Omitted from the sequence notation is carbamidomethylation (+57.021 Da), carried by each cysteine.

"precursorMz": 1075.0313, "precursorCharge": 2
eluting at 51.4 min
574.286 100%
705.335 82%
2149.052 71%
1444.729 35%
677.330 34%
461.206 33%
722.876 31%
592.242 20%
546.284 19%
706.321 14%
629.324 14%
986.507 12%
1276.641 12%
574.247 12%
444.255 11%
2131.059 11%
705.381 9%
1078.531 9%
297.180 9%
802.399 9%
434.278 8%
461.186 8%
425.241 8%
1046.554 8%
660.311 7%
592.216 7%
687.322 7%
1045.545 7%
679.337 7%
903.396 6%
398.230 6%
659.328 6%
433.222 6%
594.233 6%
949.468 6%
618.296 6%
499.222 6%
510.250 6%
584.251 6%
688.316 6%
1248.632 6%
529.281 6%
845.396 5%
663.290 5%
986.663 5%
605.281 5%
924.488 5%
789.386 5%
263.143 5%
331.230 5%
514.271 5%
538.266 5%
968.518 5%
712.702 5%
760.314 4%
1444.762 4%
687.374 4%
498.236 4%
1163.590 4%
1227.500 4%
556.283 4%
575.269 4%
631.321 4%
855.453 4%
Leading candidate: MTDILMPALSPTMEEGTLAK (confidence 90%)
Calculated mass: 2148.0517 Da
Bonds covered: 7 of 19
Source protein: Pyruvate dehydrogenase E1 component subunit beta (CCNA_01800, A0A0H3C950)
Protein's organism: Caulobacter vibrioides
Neutral mass: 2148.048 Da
Order not shown by the fragments: M1-I4, S10-T17, L18-K20
Peak assignments:
574.286 100% b(5)
705.335 82% b(6)
2149.052 71% precursor
1444.729 35% y(14)
677.330 34% n/a
461.206 33% b(4)
722.876 31% y(14)(2+)
592.242 20% n/a
546.284 19% n/a
706.321 14% n/a
629.324 14% n/a
986.507 12% b(9)
1276.641 12% y(12)
574.247 12% n/a
444.255 11% n/a
2131.059 11% n/a
705.381 9% n/a
1078.531 9% n/a
297.180 9% n/a
802.399 9% b(7)
434.278 8% n/a
461.186 8% n/a
425.241 8% n/a
1046.554 8% n/a
660.311 7% n/a
592.216 7% n/a
687.322 7% b(6)-H2O
1045.545 7% n/a
679.337 7% n/a
903.396 6% n/a
398.230 6% n/a
659.328 6% n/a
433.222 6% n/a
594.233 6% n/a
949.468 6% n/a
618.296 6% n/a
499.222 6% n/a
510.250 6% n/a
584.251 6% n/a
688.316 6% n/a
1248.632 6% n/a
529.281 6% n/a
845.396 5% n/a
663.290 5% n/a
986.663 5% n/a
605.281 5% n/a
924.488 5% n/a
789.386 5% n/a
263.143 5% n/a
331.230 5% y(3)
514.271 5% n/a
538.266 5% n/a
968.518 5% n/a
712.702 5% n/a
760.314 4% n/a
1444.762 4% n/a
687.374 4% n/a
498.236 4% n/a
1163.590 4% n/a
1227.500 4% n/a
556.283 4% b(5)-H2O
575.269 4% n/a
631.321 4% n/a
855.453 4% n/a

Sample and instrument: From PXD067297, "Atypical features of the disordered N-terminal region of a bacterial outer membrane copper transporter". The biological material was derived from Caulobacter vibrioides NA1000. Experimental condition: strain: NA1000; medium: PYE. The digest was prepared with trypsin. Data were collected on timsTOF Pro.